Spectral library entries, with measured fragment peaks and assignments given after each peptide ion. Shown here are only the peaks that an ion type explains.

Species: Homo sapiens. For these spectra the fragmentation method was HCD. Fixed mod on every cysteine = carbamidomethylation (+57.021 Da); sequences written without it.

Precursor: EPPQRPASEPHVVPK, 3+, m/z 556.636
> 102.0552 4 (a1)
> 110.0714 3 (Imm-H)
> 129.1023 9 (y1-H2O)
> 130.0863 3 (y1-NH3)
> 147.1128 8 (y1)
> 199.1078 11 (a2)
> 207.1237 2 (int PH-CO)
> 209.0922 25 (b2-H2O)
> 226.1185 2 (int PQ)
> 226.1552 9 (y2-H2O)
> 227.1028 3 (b2)
> 227.1392 1 (y2-NH3)
> 235.1190 5 (int PH)
> 244.1656 36 (y2)
> 290.1847 4 (y5++)
> 295.6557 8 (b5-H2O++)
> 306.1451 3 (b3-H2O)
> 334.1876 3 (int PHV)
> 336.2042 1 (int HVV)
> 338.7109 47 (y6++)
> 343.2346 7 (y3)
> 379.7008 1 (b7-H2O++)
> 382.2205 3 (int PQR)
> 423.2165 1 (b8-H2O++)
> 433.2556 8 (int PHVV)
> 442.3021 5 (y4)
> 481.2690 10 (y13+++)
> 513.6189 11 (y14+++)
> 513.9532 13 (y14+++ iso1)
> 530.7910 3 (y10++)
> 550.6301 100 (precursor-H2O+++)
> 579.3620 5 (y5)
> 590.3055 9 (b5-H2O)
> 604.7941 28 (b11-H2O++)
> 608.8435 6 (y11++)
> 613.8021 1 (b11++)
> 654.3285 16 (b12-H2O++)
> 663.3318 2 (b12++)
> 672.8731 5 (y12++)
> 676.4154 16 (y6)
> 703.8621 22 (b13-H2O++)
> 712.3947 2 (y13-H2O++)
> 721.4001 54 (y13++)
> 752.8877 1 (b14-NH3++)
> 758.3947 3 (b7-H2O)
> 805.4558 1 (y7)
> 845.4266 4 (b8-H2O)
> 892.4936 4 (y8)
> 974.4691 28 (b9-H2O)
> 1060.5785 2 (y10)
Conf.: high

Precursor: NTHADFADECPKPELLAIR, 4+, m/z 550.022
> 175.1186 28 (y1)
> 187.0706 7 (int AD)
> 191.1171 7 (int FA-CO)
> 199.1071 6 (int PE-CO)
> 209.1029 3 (int HA)
> 215.1379 5 (int EL-CO)
> 217.0810 6 (int DE-CO)
> 219.1117 15 (int FA)
> 226.1541 44 (int PK)
> 227.1017 11 (int PE)
> 243.1330 7 (int EL)
> 245.0760 9 (int DE)
> 271.1756 6 (y2-NH3)
> 288.2021 17 (y2)
> 324.1288 7 (int HAD)
> 335.1403 6 (b3-H2O)
> 340.1863 8 (int PEL)
> 342.2131 3 (y3-NH3)
> 353.1542 9 (b3)
> 359.2386 66 (y3)
> 406.2533 8 (y7++)
> 424.1922 11 (b4)
> 452.2480 7 (int PKPE)
> 470.2998 11 (y8++)
> 472.3228 40 (y4)
> 518.8278 14 (y9++)
> 539.2188 26 (b5)
> 565.3342 10 (int PKPEL)
> 585.4073 15 (y5)
> 590.3329 7 (y10-NH3++)
> 598.8428 22 (y10++)
> 654.3582 10 (y11-H2O++)
> 658.2892 12 (a6)
> 663.3619 12 (y11++)
> 668.2761 6 (b6-H2O)
> 669.2584 5 (b6-NH3)
> 686.2858 30 (b6)
> 714.4479 6 (y6)
> 720.8785 29 (y12++)
> 756.3910 7 (y13++)
> 806.8325 10 (b14++)
> 811.5007 100 (y7)
> 872.3561 20 (b8)
> 1001.3826 10 (b9)
> 1036.6445 19 (y9)
> 1161.4208 7 (b10)
Conf.: high